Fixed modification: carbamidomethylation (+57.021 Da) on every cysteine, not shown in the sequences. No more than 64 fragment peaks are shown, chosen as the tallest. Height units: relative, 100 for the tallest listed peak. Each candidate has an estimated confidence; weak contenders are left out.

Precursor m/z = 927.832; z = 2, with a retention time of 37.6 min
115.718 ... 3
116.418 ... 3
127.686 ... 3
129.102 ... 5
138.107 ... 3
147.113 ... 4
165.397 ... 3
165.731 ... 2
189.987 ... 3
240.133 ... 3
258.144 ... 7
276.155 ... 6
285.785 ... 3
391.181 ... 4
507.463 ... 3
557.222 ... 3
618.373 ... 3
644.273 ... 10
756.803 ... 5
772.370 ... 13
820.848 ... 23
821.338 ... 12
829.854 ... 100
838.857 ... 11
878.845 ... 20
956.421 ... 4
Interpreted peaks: 147.113 = y1, 276.155 = y2, 391.181 = y3, 644.273 = b5, 772.370 = b6, 129.102 = y1-H2O, 258.144 = y2-H2O, 956.421 = b8-H3PO4, 878.845 = p-H3PO4++
Peptide: WGREDKS[+79.9663]DQS[+79.9663]DDEK
ID confidence: strong, 90%
Other candidates: none
Formula: C68H105N21O36P2; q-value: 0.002; Taxon: Homo sapiens; Residues the ladder does not order: W1-D5, S7-D11

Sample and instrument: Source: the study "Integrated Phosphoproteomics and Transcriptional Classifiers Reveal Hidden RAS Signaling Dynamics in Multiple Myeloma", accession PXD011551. Sample species: Homo sapiens. Sample details: health: multiple myeloma; strain: AMO-1; extract: phosphopeptide enrichment (Fe3+-IMAC). Peptides were generated by digestion with trypsin. Setup: Q Exactive Plus, HCD.